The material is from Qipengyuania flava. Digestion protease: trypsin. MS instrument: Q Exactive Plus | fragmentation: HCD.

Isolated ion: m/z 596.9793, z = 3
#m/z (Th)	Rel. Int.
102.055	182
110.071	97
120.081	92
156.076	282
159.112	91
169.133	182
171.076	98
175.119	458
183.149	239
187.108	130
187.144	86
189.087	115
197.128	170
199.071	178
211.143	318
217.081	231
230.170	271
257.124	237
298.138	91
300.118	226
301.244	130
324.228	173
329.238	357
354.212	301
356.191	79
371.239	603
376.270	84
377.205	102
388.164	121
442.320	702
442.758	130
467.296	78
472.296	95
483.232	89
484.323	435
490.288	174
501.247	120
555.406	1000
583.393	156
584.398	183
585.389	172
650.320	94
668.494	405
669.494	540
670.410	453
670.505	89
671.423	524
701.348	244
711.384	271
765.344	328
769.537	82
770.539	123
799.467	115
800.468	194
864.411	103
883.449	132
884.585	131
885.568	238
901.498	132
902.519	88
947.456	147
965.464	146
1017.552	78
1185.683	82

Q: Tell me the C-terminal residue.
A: H (histidine).

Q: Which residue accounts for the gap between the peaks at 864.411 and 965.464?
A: Difference 101.053, in line with threonine (T) (residue mass 101.048).

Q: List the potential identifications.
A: (+229.16)-M(+15.99)LC(+57.02)DVTIPLLMTH (prob. 0.99)

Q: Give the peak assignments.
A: 110.07 = Imm-H; 156.08 = y1; 230.17 = intact tag; 257.12 = y2; 377.21 = b1; 388.16 = y3; 483.23 = y4-18; 490.29 = b2; 501.25 = y4; 650.32 = b3; 701.35 = b4-64; 711.38 = y6; 765.34 = b4; 864.41 = b5; 947.46 = b6-18; 965.46 = b6

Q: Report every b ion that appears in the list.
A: b1, b2, b3, b4, b5 and b6.

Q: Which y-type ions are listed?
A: y1, y2, y3, y4 and y6.

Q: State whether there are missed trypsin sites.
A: None present.

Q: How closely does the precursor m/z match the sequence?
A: -1.5 ppm, based on a calculated m/z of 596.9802.